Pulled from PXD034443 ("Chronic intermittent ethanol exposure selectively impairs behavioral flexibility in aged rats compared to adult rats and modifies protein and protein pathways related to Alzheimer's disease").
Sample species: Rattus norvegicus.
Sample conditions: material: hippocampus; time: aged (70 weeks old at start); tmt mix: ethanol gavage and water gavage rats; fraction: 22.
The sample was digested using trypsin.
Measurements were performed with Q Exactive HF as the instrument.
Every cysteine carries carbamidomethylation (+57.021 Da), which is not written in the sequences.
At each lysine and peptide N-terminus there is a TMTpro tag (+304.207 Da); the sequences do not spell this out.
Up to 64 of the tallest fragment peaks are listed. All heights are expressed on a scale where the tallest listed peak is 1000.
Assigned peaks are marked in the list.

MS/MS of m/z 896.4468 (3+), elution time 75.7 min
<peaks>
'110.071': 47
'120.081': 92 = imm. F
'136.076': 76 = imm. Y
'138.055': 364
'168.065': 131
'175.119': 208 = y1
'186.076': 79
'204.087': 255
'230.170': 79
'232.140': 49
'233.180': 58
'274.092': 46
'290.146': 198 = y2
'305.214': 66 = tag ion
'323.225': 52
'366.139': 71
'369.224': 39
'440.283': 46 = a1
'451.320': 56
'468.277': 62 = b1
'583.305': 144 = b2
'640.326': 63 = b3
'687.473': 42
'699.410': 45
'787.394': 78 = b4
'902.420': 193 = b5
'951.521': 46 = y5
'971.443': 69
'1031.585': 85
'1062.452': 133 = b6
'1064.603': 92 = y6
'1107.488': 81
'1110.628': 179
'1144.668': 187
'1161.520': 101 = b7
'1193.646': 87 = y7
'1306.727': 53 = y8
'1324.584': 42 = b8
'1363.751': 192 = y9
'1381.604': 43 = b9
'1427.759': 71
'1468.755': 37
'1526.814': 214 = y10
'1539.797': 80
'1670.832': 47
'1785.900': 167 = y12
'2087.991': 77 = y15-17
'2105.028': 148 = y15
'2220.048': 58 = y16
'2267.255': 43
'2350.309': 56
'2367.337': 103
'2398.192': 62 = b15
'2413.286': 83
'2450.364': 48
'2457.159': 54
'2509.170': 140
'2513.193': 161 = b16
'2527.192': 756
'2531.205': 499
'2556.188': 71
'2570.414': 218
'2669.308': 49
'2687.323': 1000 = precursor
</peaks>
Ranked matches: {"YDGFDCVYGLELNKDDR": "confident, 99%"}
Monoisotopic mass: 2686.3194 Da; Intensity explained: 47%; Bond coverage: 14 of 16; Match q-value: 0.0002
Another precursor seems to contribute: EEKDPGM(+15.99)GAMGGMGGGMGGGMF [z=3] - b4 1110.628 | b8 1468.755 | b9 1539.797 | b10 1670.832